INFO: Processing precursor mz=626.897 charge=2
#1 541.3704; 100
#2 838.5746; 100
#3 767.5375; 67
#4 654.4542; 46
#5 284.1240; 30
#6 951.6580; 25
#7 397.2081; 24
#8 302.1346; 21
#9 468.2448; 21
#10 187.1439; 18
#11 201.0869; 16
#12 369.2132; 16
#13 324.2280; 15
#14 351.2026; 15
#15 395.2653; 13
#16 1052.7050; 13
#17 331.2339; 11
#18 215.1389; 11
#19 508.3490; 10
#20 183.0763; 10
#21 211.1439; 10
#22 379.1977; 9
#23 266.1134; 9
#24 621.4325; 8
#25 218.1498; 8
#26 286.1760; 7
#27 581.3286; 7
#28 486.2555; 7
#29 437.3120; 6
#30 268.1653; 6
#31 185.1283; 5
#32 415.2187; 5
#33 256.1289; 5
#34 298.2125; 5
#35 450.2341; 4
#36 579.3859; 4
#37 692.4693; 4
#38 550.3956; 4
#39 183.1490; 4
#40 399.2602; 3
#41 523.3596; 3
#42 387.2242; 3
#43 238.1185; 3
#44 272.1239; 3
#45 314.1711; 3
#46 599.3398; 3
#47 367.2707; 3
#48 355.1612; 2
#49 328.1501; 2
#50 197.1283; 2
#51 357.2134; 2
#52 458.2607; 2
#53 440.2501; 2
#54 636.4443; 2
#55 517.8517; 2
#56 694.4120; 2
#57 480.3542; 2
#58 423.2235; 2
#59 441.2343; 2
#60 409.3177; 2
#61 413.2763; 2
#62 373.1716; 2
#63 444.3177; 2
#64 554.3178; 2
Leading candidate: EATLALIPLLAK
Confidence: 0.99
Modified residues: none
Formula: C59H105N13O16
Cleavages seen: 9 of 11
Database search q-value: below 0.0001
Measured neutral mass: 1251.779 Da
Residues whose order the peaks leave open: E1-A2, A11-K12
Explained peaks: 541.3704 -> y5+, 838.5746 -> y8+, 767.5375 -> y7+, 654.4542 -> y6+, 284.1240 -> b3-H2O+, 951.6580 -> y9+, 397.2081 -> b4-H2O+, 302.1346 -> b3+, 468.2448 -> b5-H2O+, 187.1439 -> internal TL-CO, 201.0869 -> b2+, 324.2280 -> internal LIP, 395.2653 -> internal ALIP, 1052.7050 -> y10+, 331.2339 -> y3+, 215.1389 -> internal TL, 183.0763 -> b2-H2O+, 211.1439 -> internal IP, 218.1498 -> y2+, 286.1760 -> internal ATL, 581.3286 -> b6-H2O+, 486.2555 -> b5+, 437.3120 -> internal LIPL, 268.1653 -> internal ATL-H2O, 185.1283 -> internal LA, 415.2187 -> b4+, 298.2125 -> internal LAL, 183.1490 -> internal IP-CO, 399.2602 -> internal TLAL, 387.2242 -> a4+, 599.3398 -> b6+, 197.1283 -> internal TL-H2O, 357.2134 -> internal ATLA, 458.2607 -> a5+, 517.8517 -> y10-H2O++, 694.4120 -> b7-H2O+, 444.3177 -> y4+

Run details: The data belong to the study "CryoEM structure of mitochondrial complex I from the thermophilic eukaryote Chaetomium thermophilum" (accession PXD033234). Organism(s): Thermochaetoides thermophila. Digestion was done with trypsin. MS/MS on Orbitrap Fusion Lumos, fragmentation by HCD.